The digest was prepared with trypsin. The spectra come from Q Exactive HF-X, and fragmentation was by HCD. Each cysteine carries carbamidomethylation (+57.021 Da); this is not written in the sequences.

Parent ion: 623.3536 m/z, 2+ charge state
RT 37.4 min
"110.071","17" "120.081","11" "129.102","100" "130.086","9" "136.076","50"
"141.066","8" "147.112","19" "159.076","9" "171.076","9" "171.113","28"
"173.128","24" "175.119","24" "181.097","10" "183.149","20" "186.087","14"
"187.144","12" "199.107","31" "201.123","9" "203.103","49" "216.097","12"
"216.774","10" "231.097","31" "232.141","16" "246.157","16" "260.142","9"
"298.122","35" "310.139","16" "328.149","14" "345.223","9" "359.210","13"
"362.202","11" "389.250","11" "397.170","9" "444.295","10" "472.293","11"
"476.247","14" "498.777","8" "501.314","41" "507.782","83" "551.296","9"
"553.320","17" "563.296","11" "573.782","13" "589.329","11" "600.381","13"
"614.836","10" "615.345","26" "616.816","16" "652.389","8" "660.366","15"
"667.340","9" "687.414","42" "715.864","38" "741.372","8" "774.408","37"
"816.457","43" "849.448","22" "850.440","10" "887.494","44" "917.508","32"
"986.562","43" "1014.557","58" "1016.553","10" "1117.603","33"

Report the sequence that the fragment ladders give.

The precursor sits at m/z 623.3536 with charge 2+, so the neutral mass is 1244.693 Da.

y series, reading in from the C-terminus, initial value water plus a proton (19.018):
y1 147.112: +128.094 = K
y? 362.202: +215.090 = a gap that could be N + T, or Q + S
y? 476.247: +114.045 = N
y? 589.329: +113.082 = L/I
y? 660.366: +71.037 = A
y? 774.408: +114.042 = N
y? 887.494: +113.086 = L/I
y? 986.562: +99.068 = V
y? 1117.603: +131.041 = M
Gap from the last y ion to MH+: 128.10 = K

Starting from a proton (1.007), the b series reads from the N-terminus:
b2 260.142: +259.135 = a gap that could be K + M
b3 359.210: +99.068 = V
b4 472.293: +113.083 = L/I

Together the steps give KMVLNALN[215.090]K, with each open stretch written as its mass. Any L could be I.

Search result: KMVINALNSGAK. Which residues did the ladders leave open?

SGA weighs 215.091, for the gap of 215.090.
The peptide's calculated mass is 1244.691 Da.

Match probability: 99%
Assigned peaks: [(129.102, "y1-H2O"), (130.086, "y1-NH3"), (147.112, "y1"), (201.123, "y2-NH3"), (216.097, "int. SGA"), (260.142, "b2"), (359.210, "b3"), (362.202, "y4"), (472.293, "b4"), (476.247, "y5"), (589.329, "y6"), (614.836, "prec-NH3++"), (660.366, "y7"), (774.408, "y8"), (887.494, "y9"), (986.562, "y10"), (1117.603, "y11")]
Likely co-fragmented peptide: TEPTESVGVVAR [z=2] - y1 175.119, b2 231.097, y2 246.157, b3 328.149, y3 345.223, y4 444.295, y5 501.314, y6 600.381, y7 687.414, y8 816.457, y9 917.508, y10 1014.557